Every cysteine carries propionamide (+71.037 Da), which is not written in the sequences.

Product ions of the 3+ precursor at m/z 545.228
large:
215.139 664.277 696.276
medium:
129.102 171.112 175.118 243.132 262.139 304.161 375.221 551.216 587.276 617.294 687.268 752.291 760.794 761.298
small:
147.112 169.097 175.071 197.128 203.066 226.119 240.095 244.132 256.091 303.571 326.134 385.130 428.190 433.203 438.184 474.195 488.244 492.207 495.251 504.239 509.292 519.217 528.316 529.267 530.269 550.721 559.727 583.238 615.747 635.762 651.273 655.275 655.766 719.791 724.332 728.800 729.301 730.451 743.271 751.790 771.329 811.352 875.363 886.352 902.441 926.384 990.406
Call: LEGSEQN[Deamidated]SHM[Oxidation]AEER (85%) or LEGSEQ[Deamidated]NSHM[Oxidation]AEER (10%)
Modified residues: deamidation on N7 and oxidation on M10
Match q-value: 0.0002
Source protein: Na(+)/H(+) exchange regulatory cofactor NHE-RF3 (PDZK1, Q3T0X8)
Location: 488-501
Taxon: Bos taurus
Observed mass: 1632.662 Da
Order taken from the database: G3-E5, Q6-N7, S8-H9
Matched peaks (best match): internal-N[Deamidated]S-28 = 175.071, y1 = 175.118, internal-N[Deamidated]S = 203.066, a2 = 215.139, b2 = 243.132, y2 = 304.161, y3 = 433.203, y7^2+ = 438.184, b9^2+ = 492.207, y4 = 504.239, y9-18^2+ = 550.721, y9-17^2+ = 551.216, y9^2+ = 559.727, y5-64 = 587.276, y5 = 651.273, y12-64^2+ = 664.277, y12-18^2+ = 687.268, y12^2+ = 696.276, y6-64 = 724.332, y13-64^2+ = 728.800, y13-64^2+ isotope = 729.301, y13-18^2+ = 751.790, y13-17^2+ = 752.291, y13^2+ = 760.794, y13^2+ isotope = 761.298, y7 = 875.363

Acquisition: The sample analysed here came from Bos taurus. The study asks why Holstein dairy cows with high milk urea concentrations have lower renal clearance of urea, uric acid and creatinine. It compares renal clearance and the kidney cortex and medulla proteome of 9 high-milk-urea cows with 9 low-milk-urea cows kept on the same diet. Experimental condition: strain: German Holstein; material: kidney cortex and medulla; medium: total mixed ration, 15% crude protein. The proteins were cleaved with trypsin. Spectra were acquired on Q Exactive HF.